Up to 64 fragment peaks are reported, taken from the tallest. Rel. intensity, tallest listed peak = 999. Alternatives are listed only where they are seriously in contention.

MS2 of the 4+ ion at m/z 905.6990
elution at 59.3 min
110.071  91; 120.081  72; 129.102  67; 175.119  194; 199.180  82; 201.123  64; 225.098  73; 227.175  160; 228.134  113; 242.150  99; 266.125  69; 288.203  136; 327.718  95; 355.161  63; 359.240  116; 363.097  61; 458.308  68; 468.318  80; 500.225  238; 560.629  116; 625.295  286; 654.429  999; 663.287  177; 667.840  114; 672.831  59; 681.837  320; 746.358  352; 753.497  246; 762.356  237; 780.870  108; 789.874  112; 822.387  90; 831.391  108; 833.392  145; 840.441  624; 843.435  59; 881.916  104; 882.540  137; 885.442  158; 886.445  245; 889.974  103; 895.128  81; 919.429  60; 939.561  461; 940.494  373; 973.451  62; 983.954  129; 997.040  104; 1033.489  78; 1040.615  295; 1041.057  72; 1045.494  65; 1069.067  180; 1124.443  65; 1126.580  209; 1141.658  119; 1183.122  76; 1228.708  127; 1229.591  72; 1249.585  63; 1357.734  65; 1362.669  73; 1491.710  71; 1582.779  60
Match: HSFQYVAC[Trioxidation]ASLLDGSITVPSFHSQQVNRPQVR [40%]
Neutral mass: 3618.767 Da
Annotated peaks:
y1+	175.119
y14++	840.441
y14+++	560.629
y15++	889.974
y16++	940.494
y17++	997.040
y19++	1069.067
y20++	1126.580
y21++	1183.122
b2+	225.098
b4+	500.225
b5+	663.287
b6+	762.356
b7+	833.392
b10-H2O+	1124.443
immonium H	110.071
immonium F	120.081

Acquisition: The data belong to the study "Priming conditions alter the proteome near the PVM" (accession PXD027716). Sample organism: Mus musculus. Sample conditions: strain: T. gondii ME49 expressing GFP and luciferase; material: bone marrow-derived dendritic cells; treatment: Toxoplasma gondii infection; time: 2 h post-infection. Peptides were produced with trypsin as the protease. The spectra come from Q Exactive HF, and fragmentation was by HCD.